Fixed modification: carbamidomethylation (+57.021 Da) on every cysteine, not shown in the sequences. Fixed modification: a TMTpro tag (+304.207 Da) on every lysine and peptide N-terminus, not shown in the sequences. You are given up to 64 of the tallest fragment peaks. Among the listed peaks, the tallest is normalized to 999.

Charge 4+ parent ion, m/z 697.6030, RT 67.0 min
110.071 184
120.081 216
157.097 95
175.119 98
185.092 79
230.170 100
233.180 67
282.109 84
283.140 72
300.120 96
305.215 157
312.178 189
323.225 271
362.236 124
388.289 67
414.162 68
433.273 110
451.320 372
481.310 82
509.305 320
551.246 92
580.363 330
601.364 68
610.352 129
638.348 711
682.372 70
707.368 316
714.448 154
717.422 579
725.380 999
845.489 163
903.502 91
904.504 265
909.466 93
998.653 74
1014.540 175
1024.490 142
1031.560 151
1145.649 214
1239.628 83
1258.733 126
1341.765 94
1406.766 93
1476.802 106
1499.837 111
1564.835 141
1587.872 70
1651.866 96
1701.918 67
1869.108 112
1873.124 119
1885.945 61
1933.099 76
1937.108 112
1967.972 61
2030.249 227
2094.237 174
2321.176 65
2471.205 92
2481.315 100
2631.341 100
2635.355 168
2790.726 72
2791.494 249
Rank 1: GFESPSDNSSAM(+15.99)LLQWHEK
Certainty: near certain
Modifications: oxidation on M12
Monoisotopic mass: 2786.3831 Da
Mass error: -0.1 ppm
Bond coverage: 11 of 18
Neutral mass: 2786.383 Da
Order taken from the database: P5-S6, N8-L14
Assigned peaks:
725.380: b4
638.348: b3
717.422: y3
451.320: y1
580.363: y2
509.305: b2
707.368: b4-H2O
120.081: immonium F
110.071: immonium H
1014.540: y5-NH3
305.215: cleaved tag
1031.560: y5
1024.490: b7
610.352: a3
362.236: b1
300.120: internal PSD
157.097: internal SP-CO
909.466: b6
903.502: y4
282.109: internal PSD-H2O
481.310: a2
185.092: internal SP
414.162: internal PSDN

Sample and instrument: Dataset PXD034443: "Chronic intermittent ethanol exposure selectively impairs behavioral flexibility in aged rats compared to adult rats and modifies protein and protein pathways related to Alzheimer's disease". Sampled organism(s): Rattus norvegicus. The sample: material: hippocampus; time: aged (70 weeks old at start); tmt mix: ethanol gavage and water gavage rats; fraction: 1. Proteins were digested with trypsin. Instrument of acquisition: Q Exactive HF.